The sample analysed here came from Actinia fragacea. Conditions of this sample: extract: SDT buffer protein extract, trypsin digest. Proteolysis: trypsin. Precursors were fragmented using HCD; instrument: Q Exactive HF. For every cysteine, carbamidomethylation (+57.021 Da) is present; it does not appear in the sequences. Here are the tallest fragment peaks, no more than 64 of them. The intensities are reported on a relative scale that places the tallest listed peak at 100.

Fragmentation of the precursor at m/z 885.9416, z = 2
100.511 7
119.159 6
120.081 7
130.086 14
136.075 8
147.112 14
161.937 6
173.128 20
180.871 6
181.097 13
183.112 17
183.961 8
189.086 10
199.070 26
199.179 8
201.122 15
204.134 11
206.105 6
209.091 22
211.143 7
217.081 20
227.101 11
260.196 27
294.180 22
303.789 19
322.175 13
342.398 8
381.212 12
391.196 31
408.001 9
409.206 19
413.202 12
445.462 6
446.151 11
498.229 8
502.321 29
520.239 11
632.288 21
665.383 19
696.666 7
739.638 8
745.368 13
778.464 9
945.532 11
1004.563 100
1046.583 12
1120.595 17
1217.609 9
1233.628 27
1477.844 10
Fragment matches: [(147.11, "y1+"), (260.20, "y2+"), (502.32, "y4+"), (665.38, "y5+"), (778.46, "y6+"), (1004.56, "y8+"), (1233.63, "y10+"), (209.09, "b2+"), (322.18, "b3+"), (409.21, "b4+"), (130.09, "y1-NH3+"), (391.20, "b4-H2O+"), (520.24, "b5-H2O+"), (181.10, "a2+"), (294.18, "a3+"), (381.21, "a4+"), (173.13, "internal LS-CO"), (183.11, "internal LS-H2O"), (189.09, "internal SE-CO"), (199.07, "internal SE-H2O"), (201.12, "internal LS"), (211.14, "internal PL"), (217.08, "internal SE"), (227.10, "internal PE"), (446.15, "internal SEND"), (632.29, "internal PELYE"), (745.37, "internal PELYEI"), (136.08, "imm Y")]
Match: [Gln->pyro-Glu]-QPLSENDPELYEILK
Certainty: 99%
PTMs: cyclisation to pyroglutamate on the N-terminus; Calculated monoisotopic mass: 1769.8723 Da; Error: -2.1 ppm; Intensity explained: 73%; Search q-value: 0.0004; From protein: Serine hydroxymethyltransferase (LOC116294984, A0A6P8HQA2); Observed mass: 1769.869 Da